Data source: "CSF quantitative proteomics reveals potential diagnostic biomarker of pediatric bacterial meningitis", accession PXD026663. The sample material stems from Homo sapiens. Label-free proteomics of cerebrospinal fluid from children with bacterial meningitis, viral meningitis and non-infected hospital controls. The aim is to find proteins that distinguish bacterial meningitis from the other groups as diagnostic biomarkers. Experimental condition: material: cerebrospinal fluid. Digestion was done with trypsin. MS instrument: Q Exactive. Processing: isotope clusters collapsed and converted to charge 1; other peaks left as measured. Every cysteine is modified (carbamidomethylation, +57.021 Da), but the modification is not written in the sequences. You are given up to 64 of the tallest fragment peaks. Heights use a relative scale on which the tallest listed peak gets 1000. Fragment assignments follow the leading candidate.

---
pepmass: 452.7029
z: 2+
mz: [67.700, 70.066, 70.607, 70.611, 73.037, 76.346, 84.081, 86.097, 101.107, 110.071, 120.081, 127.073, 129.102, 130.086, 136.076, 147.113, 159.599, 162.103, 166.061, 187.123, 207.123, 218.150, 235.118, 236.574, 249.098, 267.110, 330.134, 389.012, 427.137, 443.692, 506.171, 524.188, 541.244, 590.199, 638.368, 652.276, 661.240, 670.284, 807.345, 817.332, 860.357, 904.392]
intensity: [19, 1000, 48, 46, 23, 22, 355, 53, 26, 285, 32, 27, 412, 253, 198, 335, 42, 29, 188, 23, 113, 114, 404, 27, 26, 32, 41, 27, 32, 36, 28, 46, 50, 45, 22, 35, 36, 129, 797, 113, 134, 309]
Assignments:
y(1): 147.113
y(2): 218.150
y(4): 541.244
y(5): 670.284
y(6): 807.345
b(2): 235.118
b(4): 524.188
y(1)-H2O: 129.102
y(1)-NH3: 130.086
y(5)-H2O: 652.276
a(2): 207.123
precursor-H2O(2+): 443.692
precursor: 904.392
internal-HE-H2O: 249.098
internal-HE: 267.110
internal-HEC: 427.137
internal-HECY: 590.199
immonium P: 70.066
immonium K-NH3: 84.081
immonium K: 101.107
immonium H: 110.071
immonium Y: 136.076
Candidate peptides:
  PHECYAK [99%]
Molecular formula: C39H57N11O12S
Calculated monoisotopic mass: 903.3909 Da
Precursor mass error: +0.4 ppm
Protein match: Albumin (ALB, P02768)
Neutral mass: 903.391 Da
Peptide ends: one end was not made by the enzyme